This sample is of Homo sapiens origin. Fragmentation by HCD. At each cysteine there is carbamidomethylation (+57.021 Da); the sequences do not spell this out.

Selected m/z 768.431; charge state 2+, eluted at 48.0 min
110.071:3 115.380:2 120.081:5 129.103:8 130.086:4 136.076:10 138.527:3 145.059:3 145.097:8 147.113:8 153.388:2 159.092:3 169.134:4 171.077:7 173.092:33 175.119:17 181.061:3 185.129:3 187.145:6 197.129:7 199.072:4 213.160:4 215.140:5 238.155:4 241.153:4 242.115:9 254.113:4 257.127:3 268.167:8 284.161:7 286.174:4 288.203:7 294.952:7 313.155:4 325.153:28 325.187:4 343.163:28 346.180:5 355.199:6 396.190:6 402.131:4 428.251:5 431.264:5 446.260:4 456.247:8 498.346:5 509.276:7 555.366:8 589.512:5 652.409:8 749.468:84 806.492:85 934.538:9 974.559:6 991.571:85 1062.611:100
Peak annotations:
m/z 175.12: y1 +R
m/z 288.20: y2 +L
m/z 498.35: y4 +PI
m/z 555.37: y5 +G
m/z 652.41: y6 +P
m/z 749.47: y7 +P
m/z 806.49: y8 +G
m/z 934.54: y9 +Q
m/z 991.57: y10 +G
m/z 1062.61: y11 +A
m/z 173.09: b2 +TA
m/z 974.56: y10-NH3
m/z 242.12: b3-H2O
m/z 343.16: b4-H2O
m/z 456.25: b5-H2O
m/z 145.10: a2
m/z 185.13: internal IA
m/z 187.15: internal TI-CO
m/z 197.13: internal TI-H2O
m/z 215.14: internal TI
m/z 257.13: internal AGQ
m/z 268.17: internal GPI
m/z 286.17: internal TIA
Leading candidate: TASTIAGQGPPGPILR
Posterior probability: 99%
Alternative assignments: -
Modified residues: none | Molecular formula: C67H114N20O21 | Monoisotopic mass: 1534.8467 Da | Cleavages seen: 11 of 15 | Protein's organism: Homo sapiens | Residues the ladder does not order: T1-A2, S3-I5, P13-I14